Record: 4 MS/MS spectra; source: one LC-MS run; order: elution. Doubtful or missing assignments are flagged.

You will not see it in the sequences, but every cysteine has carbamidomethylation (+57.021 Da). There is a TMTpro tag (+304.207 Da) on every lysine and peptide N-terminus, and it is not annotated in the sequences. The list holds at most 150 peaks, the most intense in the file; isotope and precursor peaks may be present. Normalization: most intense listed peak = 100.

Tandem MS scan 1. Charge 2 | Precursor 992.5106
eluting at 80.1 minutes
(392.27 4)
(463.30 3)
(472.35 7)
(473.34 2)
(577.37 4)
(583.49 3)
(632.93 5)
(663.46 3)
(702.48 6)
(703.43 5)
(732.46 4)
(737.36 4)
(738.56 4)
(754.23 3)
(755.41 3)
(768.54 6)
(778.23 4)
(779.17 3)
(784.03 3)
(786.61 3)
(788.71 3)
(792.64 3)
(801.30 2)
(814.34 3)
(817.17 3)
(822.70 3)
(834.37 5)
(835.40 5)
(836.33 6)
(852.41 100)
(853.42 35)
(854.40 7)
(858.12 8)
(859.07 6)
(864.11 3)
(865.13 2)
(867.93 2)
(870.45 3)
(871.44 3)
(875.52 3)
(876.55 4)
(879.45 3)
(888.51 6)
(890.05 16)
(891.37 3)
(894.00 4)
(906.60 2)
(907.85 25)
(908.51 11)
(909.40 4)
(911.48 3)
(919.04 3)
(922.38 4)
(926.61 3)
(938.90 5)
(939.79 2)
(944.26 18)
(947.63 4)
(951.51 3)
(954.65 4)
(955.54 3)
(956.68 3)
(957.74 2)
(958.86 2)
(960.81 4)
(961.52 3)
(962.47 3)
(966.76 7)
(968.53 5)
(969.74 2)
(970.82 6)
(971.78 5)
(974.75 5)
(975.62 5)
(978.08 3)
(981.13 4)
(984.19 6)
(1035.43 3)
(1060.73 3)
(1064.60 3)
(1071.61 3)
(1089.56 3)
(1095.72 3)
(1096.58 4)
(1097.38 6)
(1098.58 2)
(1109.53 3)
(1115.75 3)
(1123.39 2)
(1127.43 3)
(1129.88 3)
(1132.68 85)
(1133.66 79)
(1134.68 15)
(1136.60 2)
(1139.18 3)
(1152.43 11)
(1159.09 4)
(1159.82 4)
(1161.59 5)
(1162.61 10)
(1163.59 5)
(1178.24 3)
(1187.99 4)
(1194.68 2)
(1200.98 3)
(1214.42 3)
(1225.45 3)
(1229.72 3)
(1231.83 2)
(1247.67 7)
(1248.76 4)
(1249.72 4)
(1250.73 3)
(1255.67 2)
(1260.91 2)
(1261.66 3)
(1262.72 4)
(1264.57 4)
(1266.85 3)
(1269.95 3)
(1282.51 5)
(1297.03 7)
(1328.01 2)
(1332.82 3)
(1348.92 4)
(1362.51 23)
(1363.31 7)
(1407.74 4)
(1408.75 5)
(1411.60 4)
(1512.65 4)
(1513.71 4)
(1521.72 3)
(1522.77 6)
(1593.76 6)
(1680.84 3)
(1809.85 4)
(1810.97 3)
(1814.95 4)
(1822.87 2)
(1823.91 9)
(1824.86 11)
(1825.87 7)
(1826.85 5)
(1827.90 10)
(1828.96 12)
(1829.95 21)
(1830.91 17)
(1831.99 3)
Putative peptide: SANCDPFSVTEALIR
How sure: confident, 99%
Lower-ranked matches: n/a
Chemical formula: C79[13C]7H139N21[15N]2O28S | Matched intensity: 31% | Source protein: Glutamine synthetase (GLUL, P15104) | Peptide ends: one end was not made by the enzyme
Marked peaks: 392.27 -> b1, 463.30 -> b2, 472.35 -> y4, 473.34 -> y4+i, 577.37 -> b3, 702.48 -> y6, 737.36 -> b4, 834.37 -> b5-H2O, 852.41 -> b5, 853.42 -> b5+i, 888.51 -> y8, 1096.58 -> b7, 1132.68 -> y10, 1229.72 -> y11-H2O, 1247.67 -> y11, 1248.76 -> y11+i, 1264.57 -> b9-H2O, 1282.51 -> b9, 1407.74 -> y12, 1512.65 -> b11, 1513.71 -> b11+i, 1521.72 -> y13, 1809.85 -> b14, 1810.97 -> b14+i

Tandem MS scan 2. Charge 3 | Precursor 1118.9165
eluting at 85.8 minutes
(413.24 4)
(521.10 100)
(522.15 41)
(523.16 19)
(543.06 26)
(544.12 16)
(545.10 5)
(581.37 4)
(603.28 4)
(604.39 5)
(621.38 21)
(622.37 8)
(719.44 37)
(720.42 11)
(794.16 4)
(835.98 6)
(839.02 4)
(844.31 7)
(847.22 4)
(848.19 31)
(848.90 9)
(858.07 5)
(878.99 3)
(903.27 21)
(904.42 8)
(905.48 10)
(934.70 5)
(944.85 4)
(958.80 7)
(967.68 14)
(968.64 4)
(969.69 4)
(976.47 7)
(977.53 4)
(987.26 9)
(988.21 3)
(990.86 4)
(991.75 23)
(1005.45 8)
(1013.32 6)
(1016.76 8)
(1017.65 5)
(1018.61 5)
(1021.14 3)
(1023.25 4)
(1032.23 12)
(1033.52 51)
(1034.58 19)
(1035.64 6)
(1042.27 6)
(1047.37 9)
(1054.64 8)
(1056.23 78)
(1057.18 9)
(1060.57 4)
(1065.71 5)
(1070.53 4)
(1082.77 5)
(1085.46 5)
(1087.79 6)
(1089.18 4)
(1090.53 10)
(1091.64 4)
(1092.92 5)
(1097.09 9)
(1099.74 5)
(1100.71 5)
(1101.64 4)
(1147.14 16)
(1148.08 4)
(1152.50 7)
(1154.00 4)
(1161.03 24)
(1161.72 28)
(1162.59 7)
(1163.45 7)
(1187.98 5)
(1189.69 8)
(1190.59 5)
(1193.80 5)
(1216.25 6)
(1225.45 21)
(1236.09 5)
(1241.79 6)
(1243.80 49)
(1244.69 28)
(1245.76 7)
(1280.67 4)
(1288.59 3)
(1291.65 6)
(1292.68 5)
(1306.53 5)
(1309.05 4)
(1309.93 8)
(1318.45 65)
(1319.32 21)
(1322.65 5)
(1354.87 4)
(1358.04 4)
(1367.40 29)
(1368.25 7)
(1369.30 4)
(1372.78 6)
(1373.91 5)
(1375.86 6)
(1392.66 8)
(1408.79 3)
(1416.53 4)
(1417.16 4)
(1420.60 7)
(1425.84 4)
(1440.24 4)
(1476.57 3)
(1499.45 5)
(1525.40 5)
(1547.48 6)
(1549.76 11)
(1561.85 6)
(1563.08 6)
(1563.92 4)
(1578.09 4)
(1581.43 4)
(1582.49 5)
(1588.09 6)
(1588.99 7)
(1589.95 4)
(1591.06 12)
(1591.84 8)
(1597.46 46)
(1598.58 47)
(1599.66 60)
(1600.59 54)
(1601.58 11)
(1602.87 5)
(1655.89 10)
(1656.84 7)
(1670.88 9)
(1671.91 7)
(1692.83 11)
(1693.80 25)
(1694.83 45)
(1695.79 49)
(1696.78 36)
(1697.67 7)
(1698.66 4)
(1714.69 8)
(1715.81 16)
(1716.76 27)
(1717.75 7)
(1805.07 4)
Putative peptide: GLEDGEAGEEEEKEPLPSLDVFLSR with an M+1 precursor
How sure: confident, 99%
Lower-ranked matches: n/a
Chemical formula: C134[13C]14H235N31[15N]4O52 | Matched intensity: 32% | Source protein: Splicing factor ESS-2 homolog (ESS2, Q96DF8)
Marked peaks: 621.38 -> y5, 622.37 -> y5+i, 719.44 -> b4, 720.42 -> b4+i, 903.27 -> y13(2+), 905.48 -> b6, 967.68 -> y14(2+), 976.47 -> b7, 977.53 -> b7+i, 991.75 -> b13(2+), 1032.23 -> y15(2+), 1033.52 -> y9 or b8, 1047.37 -> b14-H2O(2+) or b14-NH3(2+), 1056.23 -> b14(2+), 1097.09 -> y16(2+), 1161.03 -> y17(2+) or b16(2+), 1189.69 -> y18(2+), 1225.45 -> y19(2+), 1243.80 -> y11, 1244.69 -> y11+i, 1291.65 -> b10, 1292.68 -> b10+i, 1309.93 -> b19(2+), 1318.45 -> y21(2+), 1367.40 -> b20(2+), 1372.78 -> y12, 1373.91 -> y12+i, 1375.86 -> y22(2+), 1420.60 -> b11, 1440.24 -> y23(2+), 1549.76 -> b12, 1805.07 -> y13

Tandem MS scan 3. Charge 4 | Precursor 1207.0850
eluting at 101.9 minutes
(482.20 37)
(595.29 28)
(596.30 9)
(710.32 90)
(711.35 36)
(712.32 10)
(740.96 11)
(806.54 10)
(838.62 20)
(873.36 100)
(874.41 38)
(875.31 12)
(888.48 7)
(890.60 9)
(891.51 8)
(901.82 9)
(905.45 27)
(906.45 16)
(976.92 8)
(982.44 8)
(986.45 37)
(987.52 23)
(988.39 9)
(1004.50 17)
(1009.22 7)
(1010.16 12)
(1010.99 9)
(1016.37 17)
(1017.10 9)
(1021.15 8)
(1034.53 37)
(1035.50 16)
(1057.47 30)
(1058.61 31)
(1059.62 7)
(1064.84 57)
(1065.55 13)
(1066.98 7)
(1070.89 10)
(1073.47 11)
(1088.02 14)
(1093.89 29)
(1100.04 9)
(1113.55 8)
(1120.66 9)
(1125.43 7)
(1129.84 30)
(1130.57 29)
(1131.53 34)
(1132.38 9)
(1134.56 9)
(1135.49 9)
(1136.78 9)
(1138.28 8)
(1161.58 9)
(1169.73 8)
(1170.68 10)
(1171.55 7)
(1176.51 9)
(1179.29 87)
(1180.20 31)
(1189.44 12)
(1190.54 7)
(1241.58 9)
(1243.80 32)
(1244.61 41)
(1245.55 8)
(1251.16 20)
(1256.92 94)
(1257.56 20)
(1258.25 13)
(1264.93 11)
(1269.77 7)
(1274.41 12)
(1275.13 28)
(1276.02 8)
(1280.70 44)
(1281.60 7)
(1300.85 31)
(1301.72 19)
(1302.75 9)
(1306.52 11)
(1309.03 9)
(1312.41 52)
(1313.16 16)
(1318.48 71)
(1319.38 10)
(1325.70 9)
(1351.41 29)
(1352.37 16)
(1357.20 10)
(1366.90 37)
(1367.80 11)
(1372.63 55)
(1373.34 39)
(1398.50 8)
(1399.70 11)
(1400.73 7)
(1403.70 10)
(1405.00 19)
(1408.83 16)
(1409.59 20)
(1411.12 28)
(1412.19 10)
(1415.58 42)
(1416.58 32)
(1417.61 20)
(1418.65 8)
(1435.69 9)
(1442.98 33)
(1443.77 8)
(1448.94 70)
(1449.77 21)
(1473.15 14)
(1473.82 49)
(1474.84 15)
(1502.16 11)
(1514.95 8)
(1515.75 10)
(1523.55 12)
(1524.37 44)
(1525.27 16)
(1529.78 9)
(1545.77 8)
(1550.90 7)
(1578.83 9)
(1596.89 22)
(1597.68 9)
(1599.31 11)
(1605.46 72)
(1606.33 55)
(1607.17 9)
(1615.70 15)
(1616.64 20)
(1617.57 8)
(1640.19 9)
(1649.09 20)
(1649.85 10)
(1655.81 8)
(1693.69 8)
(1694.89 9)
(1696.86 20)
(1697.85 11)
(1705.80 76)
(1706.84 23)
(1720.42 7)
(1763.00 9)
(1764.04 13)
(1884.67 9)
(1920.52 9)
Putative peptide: VSDTVVEPYNATLSVHQLVENTDETYSIDNEALYDICFR with an M+1 precursor
How sure: tentative, 60%
Lower-ranked matches: VSDTVVEPYN[Deamidated]ATLSVHQLVENTDETYSIDNEALYDICFR - doubtful, 10%; VSDTVVEPYNATLSVHQLVENTDETYSIDN[Deamidated]EALYDICFR - doubtful, 10%
Source protein: Tubulin beta-2A chain (TUBB2A, Q13885)
Marked peaks for the leading candidate: 482.20 -> y3, 595.29 -> y4, 596.30 -> y4+i, 710.32 -> y5, 711.35 -> y5+i, 873.36 -> y6, 874.41 -> y6+i, 888.48 -> b6-NH3, 905.45 -> b6, 906.45 -> b6+i, 986.45 -> y7, 987.52 -> y7+i, 1009.22 -> b16(2+), 1034.53 -> b7, 1035.50 -> b7+i, 1057.47 -> y8, 1113.55 -> b8-H2O, 1129.84 -> b18(2+), 1131.53 -> b8, 1132.38 -> b8+i, 1179.29 -> b19(2+), 1243.80 -> b20(2+), 1300.85 -> b21(2+), 1351.41 -> b22(2+), 1373.34 -> y35(3+), 1398.50 -> y11-NH3, 1399.70 -> b23-H2O(2+), 1408.83 -> b23(2+) or b10, 1415.58 -> y11, 1416.58 -> y11+i, 1473.15 -> y24(2+) or b24(2+), 1514.95 -> b25-H2O(2+), 1605.46 -> b26(2+), 1615.70 -> y13, 1705.80 -> b28(2+), 1763.00 -> b29(2+), 1884.67 -> b31(2+)

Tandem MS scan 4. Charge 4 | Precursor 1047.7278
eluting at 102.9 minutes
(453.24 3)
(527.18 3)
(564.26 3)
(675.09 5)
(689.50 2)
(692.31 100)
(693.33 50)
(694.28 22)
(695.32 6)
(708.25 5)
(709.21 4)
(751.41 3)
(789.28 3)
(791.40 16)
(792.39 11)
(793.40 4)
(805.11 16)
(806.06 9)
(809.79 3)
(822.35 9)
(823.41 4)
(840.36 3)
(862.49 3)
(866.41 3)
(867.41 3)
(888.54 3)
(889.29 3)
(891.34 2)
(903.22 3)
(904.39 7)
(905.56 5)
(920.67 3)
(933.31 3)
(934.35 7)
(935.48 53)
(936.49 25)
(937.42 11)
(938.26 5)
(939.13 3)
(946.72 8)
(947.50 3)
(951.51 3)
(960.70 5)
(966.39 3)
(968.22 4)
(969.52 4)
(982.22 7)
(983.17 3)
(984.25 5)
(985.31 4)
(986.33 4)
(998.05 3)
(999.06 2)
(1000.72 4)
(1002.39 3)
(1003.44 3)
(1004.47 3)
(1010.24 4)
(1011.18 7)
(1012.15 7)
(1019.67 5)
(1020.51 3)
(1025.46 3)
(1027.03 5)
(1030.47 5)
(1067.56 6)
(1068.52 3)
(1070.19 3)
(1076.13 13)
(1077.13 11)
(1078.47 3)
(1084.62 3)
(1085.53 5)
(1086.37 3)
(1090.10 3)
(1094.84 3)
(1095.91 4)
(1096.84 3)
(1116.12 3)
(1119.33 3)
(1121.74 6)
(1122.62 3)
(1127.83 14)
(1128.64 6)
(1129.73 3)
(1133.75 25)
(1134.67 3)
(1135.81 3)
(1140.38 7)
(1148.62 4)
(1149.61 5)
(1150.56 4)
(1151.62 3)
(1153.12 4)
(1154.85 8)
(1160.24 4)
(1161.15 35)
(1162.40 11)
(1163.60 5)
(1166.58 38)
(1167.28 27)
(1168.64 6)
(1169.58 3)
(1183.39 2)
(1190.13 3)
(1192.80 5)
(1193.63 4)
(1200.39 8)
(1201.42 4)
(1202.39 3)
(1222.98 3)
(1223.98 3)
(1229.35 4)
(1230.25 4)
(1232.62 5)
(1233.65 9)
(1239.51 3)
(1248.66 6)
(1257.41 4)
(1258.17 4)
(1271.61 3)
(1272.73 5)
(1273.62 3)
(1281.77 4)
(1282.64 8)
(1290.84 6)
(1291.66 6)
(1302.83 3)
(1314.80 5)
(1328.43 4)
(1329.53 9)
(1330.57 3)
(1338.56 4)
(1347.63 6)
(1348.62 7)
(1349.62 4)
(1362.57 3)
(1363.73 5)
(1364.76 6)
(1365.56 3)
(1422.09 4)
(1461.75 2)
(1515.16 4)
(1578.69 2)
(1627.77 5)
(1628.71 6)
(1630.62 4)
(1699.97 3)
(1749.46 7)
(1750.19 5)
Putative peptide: CVEELPEWN[Deamidated]FDGSSTLQSEGSNSDM[Oxidation]YLVPAAMFR
How sure: tentative, 40%
Lower-ranked matches: CVEELPEWNFDGSSTLQSEGSN[Deamidated]SDM[Oxidation]YLVPAAMFR - doubtful, 15%; CVEELPEWNFDGSSTLQ[Deamidated]SEGSNSDM[Oxidation]YLVPAAMFR - doubtful, 5%
Marked peaks for the leading candidate: 564.26 -> b2, 692.31 -> y6, 791.40 -> y7, 822.35 -> b4, 823.41 -> b4+i, 904.39 -> y8, 905.56 -> y8+i, 935.48 -> b5, 936.49 -> b5+i, 1067.56 -> y9, 1068.52 -> y9+i, 1329.53 -> y11 or b21(2+), 1347.63 -> b8

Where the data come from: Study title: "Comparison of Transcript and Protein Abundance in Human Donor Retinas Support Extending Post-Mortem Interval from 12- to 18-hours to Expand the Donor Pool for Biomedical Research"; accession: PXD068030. Species sampled: Homo sapiens. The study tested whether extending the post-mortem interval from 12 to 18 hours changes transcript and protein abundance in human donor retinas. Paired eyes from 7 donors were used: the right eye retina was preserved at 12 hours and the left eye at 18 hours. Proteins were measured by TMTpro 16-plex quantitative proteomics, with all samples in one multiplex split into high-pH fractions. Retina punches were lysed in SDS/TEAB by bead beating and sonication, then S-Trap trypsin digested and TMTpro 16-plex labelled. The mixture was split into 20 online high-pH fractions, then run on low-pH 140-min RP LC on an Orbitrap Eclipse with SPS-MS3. The sample: material: retina (macular punch inferior to fovea); mixed in multiplex: post-mortem interval 12 h and 18 h, 7 donors; fraction: high pH fraction 24% acetonitrile. Proteolytic enzyme: trypsin. MS2 spectra: CID, acquired on Orbitrap Eclipse. MS2 resolution: low (0.5 m/z tolerance).